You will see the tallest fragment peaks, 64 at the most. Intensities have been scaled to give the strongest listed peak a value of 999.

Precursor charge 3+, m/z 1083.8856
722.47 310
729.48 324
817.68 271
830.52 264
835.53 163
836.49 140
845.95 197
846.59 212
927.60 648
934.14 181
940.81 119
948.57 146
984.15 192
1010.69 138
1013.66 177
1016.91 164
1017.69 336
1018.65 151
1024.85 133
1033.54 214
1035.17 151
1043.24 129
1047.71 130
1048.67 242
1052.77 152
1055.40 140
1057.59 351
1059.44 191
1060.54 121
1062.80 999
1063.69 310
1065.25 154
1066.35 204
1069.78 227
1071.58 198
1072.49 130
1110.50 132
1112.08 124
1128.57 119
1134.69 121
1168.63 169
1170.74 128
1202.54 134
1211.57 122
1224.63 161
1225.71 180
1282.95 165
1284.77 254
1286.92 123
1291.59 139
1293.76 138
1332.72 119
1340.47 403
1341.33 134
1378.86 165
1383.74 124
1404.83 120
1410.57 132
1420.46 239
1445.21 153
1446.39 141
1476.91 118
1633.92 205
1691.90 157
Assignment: AELEKDYM(+15.99)IDWITNQVVQNITPDLEKK, probability 90%
Explained intensity: 21%; Backbone bonds with an ion: 9 of 26; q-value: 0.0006; Neutral mass: 3248.635 Da; Stretches of unproven order: A1-K5, Y7-D10, I12-Q15, V17-Q18, N19-I20, P22-K27
Labelled peaks:
y6: 729.48
y7 +T: 830.52
y9 +NI: 1057.59
y11 +VQ: 1284.77
y12 +V: 1383.74
y17++: 1013.66
y21++: 1282.95
y22++ +D: 1340.47
b10: 1224.63
b11 +W: 1410.57
b15++: 934.14
y10-NH3: 1168.63

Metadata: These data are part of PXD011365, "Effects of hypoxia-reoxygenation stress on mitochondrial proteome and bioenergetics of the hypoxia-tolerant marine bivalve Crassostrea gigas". The sample derives from Magallana gigas. The sample: material: gill mitochondria; extract: phosphoprotein-enriched mitochondrial proteins. The protein sample was treated with trypsin for digestion. Fragment m/z values are accurate only to about 0.5.